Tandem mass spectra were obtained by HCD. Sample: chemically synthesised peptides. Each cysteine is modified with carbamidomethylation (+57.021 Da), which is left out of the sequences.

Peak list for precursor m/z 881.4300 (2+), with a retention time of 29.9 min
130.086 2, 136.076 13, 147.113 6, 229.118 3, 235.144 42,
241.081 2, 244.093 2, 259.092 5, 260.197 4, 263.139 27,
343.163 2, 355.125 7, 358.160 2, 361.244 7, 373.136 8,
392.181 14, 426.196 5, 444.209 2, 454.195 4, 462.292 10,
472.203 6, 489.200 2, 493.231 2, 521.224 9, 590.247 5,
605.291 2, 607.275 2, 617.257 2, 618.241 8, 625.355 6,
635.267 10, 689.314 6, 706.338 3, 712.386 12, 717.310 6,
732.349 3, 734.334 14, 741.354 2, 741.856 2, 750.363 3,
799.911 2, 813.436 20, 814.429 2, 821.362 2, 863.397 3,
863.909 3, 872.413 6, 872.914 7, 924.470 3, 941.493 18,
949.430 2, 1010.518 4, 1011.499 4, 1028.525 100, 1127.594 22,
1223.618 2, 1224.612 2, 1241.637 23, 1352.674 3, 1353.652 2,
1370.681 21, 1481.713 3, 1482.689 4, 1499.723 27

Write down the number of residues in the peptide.
The peptide has 15 residues.

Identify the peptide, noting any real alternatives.
YVEENVSQTSYTTIK (0.99)

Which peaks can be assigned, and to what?
y1-NH3 = 130.09, immonium Y = 136.08, y1 = 147.11, VE internal = 229.12, a2 = 235.14, EE-H2O internal = 241.08, EN internal = 244.09, EE internal = 259.09, y2 = 260.20, b2 = 263.14, ENV internal = 343.16, EEN-H2O internal = 355.13, VEE internal = 358.16, y3 = 361.24, EEN internal = 373.14, b3 = 392.18, y4 = 462.29, VEEN internal = 472.20, a4 = 493.23, b4 = 521.22, a5 = 607.28, b5-H2O = 617.26, b5-NH3 = 618.24, y5 = 625.36, b5 = 635.27, a6 = 706.34, y6 = 712.39, b6-NH3 = 717.31, b6 = 734.33, y13-H2O++ = 741.35, y13-NH3++ = 741.86, y13++ = 750.36, y7 = 813.44, b7 = 821.36, parent-NH3++ = 872.91, y8-NH3 = 924.47, y8 = 941.49, b8 = 949.43, y9-H2O = 1010.52, y9-NH3 = 1011.50, y9 = 1028.53, y10 = 1127.59, y11-H2O = 1223.62, y11-NH3 = 1224.61, y11 = 1241.64, y12-H2O = 1352.67, y12-NH3 = 1353.65, y12 = 1370.68, y13-H2O = 1481.71, y13-NH3 = 1482.69, y13 = 1499.72

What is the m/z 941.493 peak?
m/z 941.493 is due to y8, that is, the last 8 residues (QTSYTTIK), charge 1+.

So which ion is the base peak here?
At m/z 1028.525 the ion is y9, which denotes the last 9 residues (SQTSYTTIK), charge 1+.

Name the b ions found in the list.
b2, b3, b4, b5, b6, b7 and b8.